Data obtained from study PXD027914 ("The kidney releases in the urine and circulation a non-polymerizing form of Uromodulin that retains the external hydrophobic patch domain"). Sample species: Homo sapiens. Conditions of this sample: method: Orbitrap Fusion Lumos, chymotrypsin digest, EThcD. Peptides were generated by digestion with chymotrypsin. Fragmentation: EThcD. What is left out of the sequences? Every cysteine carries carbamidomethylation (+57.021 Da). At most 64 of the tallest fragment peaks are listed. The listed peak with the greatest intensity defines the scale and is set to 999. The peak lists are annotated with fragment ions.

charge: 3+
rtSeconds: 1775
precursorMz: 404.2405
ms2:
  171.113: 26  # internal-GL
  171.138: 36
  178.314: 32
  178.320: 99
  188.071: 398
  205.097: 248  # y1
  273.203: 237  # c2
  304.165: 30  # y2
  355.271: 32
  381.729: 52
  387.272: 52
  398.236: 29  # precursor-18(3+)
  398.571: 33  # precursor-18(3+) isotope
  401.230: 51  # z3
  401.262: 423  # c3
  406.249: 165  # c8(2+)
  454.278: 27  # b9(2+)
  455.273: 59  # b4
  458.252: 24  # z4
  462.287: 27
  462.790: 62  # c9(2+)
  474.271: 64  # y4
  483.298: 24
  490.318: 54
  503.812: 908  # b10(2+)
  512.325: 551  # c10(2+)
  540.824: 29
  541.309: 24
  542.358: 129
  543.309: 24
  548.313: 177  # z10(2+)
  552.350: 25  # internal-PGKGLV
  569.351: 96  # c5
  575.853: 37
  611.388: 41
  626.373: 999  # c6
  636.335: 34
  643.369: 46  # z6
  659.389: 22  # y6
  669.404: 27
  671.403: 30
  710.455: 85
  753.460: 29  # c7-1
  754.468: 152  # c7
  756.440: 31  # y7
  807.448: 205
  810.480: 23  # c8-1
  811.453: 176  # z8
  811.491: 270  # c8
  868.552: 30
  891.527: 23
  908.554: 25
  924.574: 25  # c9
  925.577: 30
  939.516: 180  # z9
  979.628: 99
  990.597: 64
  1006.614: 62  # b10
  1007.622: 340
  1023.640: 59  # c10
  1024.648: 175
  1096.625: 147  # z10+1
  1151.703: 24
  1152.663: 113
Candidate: VRQAPGKGLVW
How sure: 0.99
Modified residues: none; Formula: C56H91N17O13; Precursor error: +1.2 ppm; Intensity explained: 70%; Cleavages seen: 10 of 10; Protein match: Immunoglobulin heavy variable 3-74 (IGHV3-74, A0A0B4J1X5); Location: 56-66; Neutral mass: 1209.700 Da; Residues the ladder does not order: none